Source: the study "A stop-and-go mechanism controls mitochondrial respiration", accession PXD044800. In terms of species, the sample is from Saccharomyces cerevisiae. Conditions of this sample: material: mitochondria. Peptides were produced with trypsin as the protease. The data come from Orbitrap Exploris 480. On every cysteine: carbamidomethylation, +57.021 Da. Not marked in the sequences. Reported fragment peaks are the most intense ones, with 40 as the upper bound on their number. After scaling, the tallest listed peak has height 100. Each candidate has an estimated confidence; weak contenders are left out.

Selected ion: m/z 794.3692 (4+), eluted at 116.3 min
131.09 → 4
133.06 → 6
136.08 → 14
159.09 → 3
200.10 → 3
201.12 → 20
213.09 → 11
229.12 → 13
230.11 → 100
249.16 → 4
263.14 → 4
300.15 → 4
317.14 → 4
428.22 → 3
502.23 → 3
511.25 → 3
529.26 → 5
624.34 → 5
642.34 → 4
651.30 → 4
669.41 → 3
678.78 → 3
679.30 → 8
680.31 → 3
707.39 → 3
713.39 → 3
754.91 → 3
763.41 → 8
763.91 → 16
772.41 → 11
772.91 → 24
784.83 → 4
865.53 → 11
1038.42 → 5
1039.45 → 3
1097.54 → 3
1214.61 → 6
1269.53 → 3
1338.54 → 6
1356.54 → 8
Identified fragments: 133.06: y(1) +N, 230.11: y(2) +P, 317.14: y(3) +S, 229.12: b(2) +DI, 300.15: b(3) +A, 428.22: b(4) +Q, 529.26: b(5) +T, 642.34: b(6) +L, 713.39: b(7) +A, 1214.61: b(12), 213.09: y(2)-NH3, 784.83: y(17)-NH3^2, 511.25: b(5)-H2O, 624.34: b(6)-H2O, 1097.54: b(11)-H2O, 201.12: a(2), 200.10: int(AQ), 263.14: int(VY), 136.08: immonium Y
Suggested sequence: DIAQTLANSSNVVYLPSQHSGGGNSESSGSPN (good, 90%)
Formula: C130H204N40O53
Theoretical neutral mass: 3173.4497 Da
Mass error: -0.6 ppm
Matched intensity: 61%
Backbone bonds with an ion: 10 of 31
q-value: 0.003
Protein: Prohibitin-1 (PHB1, P40961)
Location: 248-279
Protein's organism: Saccharomyces cerevisiae
Measured neutral mass: 3173.448 Da
Termini: one end was not made by the enzyme